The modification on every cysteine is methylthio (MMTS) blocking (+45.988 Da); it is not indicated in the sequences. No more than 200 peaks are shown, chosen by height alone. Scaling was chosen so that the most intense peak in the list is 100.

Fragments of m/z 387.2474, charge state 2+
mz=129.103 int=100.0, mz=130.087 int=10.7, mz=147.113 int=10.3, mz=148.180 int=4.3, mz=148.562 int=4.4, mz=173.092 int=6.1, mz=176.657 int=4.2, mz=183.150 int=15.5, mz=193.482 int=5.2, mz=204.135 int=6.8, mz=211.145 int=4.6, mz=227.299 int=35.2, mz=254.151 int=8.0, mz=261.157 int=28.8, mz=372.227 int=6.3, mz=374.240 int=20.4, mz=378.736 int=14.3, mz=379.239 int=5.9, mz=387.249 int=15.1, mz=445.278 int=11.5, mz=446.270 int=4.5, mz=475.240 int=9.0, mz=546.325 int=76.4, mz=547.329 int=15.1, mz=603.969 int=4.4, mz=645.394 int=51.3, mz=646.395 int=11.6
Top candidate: KVTALGGK
Confidence: 0.99
PTMs: none | Calculated mass: 772.4807 Da | Error: -0.6 ppm | Cleavages seen: 7 of 7 | Order taken from the database: none
Peak annotations:
mz,ion
147.113,y1
204.135,y2
261.157,y3
374.240,y4
445.278,y5
546.325,y6
645.394,y7
129.103,y1-H2O
130.087,y1-NH3
211.145,b2-NH3
378.736,parent-NH3(2+)
387.249,parent(2+)
173.092,internal-TA
379.239,parent-NH3(2+)+i
547.329,y6+i
646.395,y7+i

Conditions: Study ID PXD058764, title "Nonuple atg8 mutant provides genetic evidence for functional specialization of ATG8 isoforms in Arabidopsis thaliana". Derived from Arabidopsis thaliana. Sample details: strain: Col-0; material: seedlings, 7-day-old; extract: streptavidin pull-down of biotinylated proteins, on-bead trypsin digest. Protease: trypsin. Measured on Orbitrap Exploris 480 (HCD).